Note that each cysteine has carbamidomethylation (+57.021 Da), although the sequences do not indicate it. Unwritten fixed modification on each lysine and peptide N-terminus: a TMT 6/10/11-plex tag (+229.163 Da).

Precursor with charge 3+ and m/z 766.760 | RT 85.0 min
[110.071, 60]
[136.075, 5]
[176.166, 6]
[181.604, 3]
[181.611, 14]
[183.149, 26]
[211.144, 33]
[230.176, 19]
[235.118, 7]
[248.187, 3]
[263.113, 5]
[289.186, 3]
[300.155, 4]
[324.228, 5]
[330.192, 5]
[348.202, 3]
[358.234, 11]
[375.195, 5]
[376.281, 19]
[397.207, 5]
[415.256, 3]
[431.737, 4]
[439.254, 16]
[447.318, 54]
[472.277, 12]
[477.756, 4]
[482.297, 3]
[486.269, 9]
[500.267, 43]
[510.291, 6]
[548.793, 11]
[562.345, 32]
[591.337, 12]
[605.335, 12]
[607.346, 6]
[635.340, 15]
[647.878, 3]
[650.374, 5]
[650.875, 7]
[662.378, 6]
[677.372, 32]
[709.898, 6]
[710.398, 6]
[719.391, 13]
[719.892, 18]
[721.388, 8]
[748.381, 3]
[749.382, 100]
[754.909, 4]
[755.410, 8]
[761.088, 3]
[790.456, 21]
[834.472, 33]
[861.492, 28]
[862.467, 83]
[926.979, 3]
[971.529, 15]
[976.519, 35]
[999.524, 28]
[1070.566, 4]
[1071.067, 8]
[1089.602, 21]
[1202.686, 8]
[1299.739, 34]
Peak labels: 376.28 -> y1, 447.32 -> y2, 562.35 -> y3, 677.37 -> y4, 790.46 -> y5, 861.49 -> y6, 976.52 -> y7, 1089.60 -> y8, 1202.69 -> y9, 1299.74 -> y10, 650.37 -> y10 2+, 358.23 -> b1, 415.26 -> b2, 472.28 -> b3, 635.34 -> b4, 749.38 -> b5, 862.47 -> b6, 999.52 -> b7, 500.27 -> b7 2+, 548.79 -> b8 2+, 605.34 -> b9 2+, 719.39 -> b11 2+, 754.91 -> b12 2+, 709.90 -> y11-H2O 2+, 710.40 -> y11-NH3 2+, 607.35 -> a4, 721.39 -> a5, 834.47 -> a6, 971.53 -> a7, 761.09 -> prec-NH3 3+, 183.15 -> int(PL-CO), 211.14 -> int(PL), 235.12 -> int(HP), 300.16 -> int(IDA), 324.23 -> int(PLI), 348.20 -> int(IHP), 439.25 -> int(PLID), 510.29 -> int(PLIDA), 110.07 -> imm(H), 136.08 -> imm(Y), 650.88 -> y10 2+ isotope, 719.89 -> b11 2+ isotope
Suggested sequence: QGGYNIHPLIDALDDAK (confident)
Bond coverage: 16 of 16
Protein: Aconitate hydratase B (acnB, P36683)
Precursor neutral mass: 2297.258 Da
Order taken from the database: none

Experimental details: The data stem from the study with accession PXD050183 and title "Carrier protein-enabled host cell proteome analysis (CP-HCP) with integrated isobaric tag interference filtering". The sample analysed here came from Escherichia coli. Sample details: strain: DH5-alpha; material: cell lysate digest; medium: LB broth. Proteins were subjected to digestion with trypsin. MS instrument: Orbitrap Fusion | fragmentation: HCD.